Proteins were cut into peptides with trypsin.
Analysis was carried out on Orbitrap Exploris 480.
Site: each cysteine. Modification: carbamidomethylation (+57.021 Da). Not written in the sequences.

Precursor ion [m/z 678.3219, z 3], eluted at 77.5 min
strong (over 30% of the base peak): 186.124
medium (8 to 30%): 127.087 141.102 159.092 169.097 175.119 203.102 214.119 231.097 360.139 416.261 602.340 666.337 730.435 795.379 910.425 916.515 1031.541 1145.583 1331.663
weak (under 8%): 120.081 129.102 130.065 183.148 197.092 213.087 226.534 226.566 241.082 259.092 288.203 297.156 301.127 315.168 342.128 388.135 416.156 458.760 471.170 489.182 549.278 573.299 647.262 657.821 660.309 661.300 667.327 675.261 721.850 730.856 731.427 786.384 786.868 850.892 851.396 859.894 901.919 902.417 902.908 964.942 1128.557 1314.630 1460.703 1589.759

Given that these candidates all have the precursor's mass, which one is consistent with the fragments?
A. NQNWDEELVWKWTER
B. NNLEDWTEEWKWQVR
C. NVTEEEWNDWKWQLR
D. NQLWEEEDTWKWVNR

Choose C, NVTEEEWNDWKWQLR.

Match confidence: very strong, 99%
What each peak is:
175.119 → y1
288.203 → y2
416.261 → y3
602.340 → y4
730.435 → y5
916.515 → y6
458.760 → y6(2+)
1031.541 → y7
1145.583 → y8
573.299 → y8(2+)
1331.663 → y9
666.337 → y9(2+)
1460.703 → y10
730.856 → y10(2+)
1589.759 → y11
795.379 → y11(2+)
859.894 → y12(2+)
910.425 → y13(2+)
214.119 → b2
315.168 → b3
1128.557 → y8-NH3
1314.630 → y9-NH3
657.821 → y9-NH3(2+)
721.850 → y10-H2O(2+)
786.868 → y11-NH3(2+)
850.892 → y12-H2O(2+)
197.092 → b2-NH3
297.156 → b3-H2O
186.124 → a2
203.102 → int(TE-CO)
213.087 → int(TE-H2O)
231.097 → int(TE)
241.082 → int(EE-H2O)
259.092 → int(EE)
301.127 → int(WN)
342.128 → int(TEE-H2O)
360.139 → int(TEE)
388.135 → int(EEE)
416.156 → int(WND)
489.182 → int(TEEE)
159.092 → imm W
851.396 → y12-H2O(2+) 13C